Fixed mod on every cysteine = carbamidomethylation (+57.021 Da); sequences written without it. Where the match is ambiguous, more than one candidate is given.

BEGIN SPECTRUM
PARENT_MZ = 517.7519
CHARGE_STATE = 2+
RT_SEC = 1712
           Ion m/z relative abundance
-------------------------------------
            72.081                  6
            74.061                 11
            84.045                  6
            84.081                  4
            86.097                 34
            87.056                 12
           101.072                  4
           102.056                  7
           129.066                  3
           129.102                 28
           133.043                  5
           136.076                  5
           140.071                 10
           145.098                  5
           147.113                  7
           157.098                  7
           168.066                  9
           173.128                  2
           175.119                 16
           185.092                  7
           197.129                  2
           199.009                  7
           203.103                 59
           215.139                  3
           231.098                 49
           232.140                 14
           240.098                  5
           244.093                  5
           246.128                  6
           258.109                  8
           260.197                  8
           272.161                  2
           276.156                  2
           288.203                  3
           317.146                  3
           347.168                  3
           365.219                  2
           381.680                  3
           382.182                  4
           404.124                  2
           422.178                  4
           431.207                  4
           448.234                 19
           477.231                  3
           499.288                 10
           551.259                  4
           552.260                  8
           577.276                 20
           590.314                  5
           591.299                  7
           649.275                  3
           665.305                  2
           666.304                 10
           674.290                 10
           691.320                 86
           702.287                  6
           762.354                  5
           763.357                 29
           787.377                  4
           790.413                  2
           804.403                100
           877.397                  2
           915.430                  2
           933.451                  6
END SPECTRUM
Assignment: TEINECIR (high, 99%)
Chemical formula: C41H71N13O16S; Mass error: +2.9 ppm; Bonds covered: 7 of 7; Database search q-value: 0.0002; Observed mass: 1033.489 Da; Order taken from the database: none
Interpreted peaks: 804.403 -> y6, 691.320 -> y5, 203.103 -> a2, 231.098 -> b2, 86.097 -> immonium L/I, 577.276 -> y4, 448.234 -> y3, 175.119 -> y1, 87.056 -> immonium N, 74.061 -> a1, 674.290 -> y5-NH3, 102.056 -> immonium E, 84.045 -> immonium E-H2O, 933.451 -> y7, 244.093 -> internal NE, 133.043 -> immonium C(cam), 431.207 -> y3-NH3, 787.377 -> y6-NH3, 288.203 -> y2, 915.430 -> y7-H2O, 404.124 -> internal NEC
Looks chimeric with: GVNPNGFDGR (2+), giving 157.098 -> b2, 232.140 -> y2, 347.168 -> y3, 551.259 -> y5, 665.305 -> y6, 762.354 -> y7

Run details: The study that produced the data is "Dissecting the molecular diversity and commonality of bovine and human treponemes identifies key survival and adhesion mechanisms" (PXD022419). Experimental condition: organism: Treponema phagedenis; material: cell pellet. Cleaved with trypsin. MS/MS acquired on Q Exactive.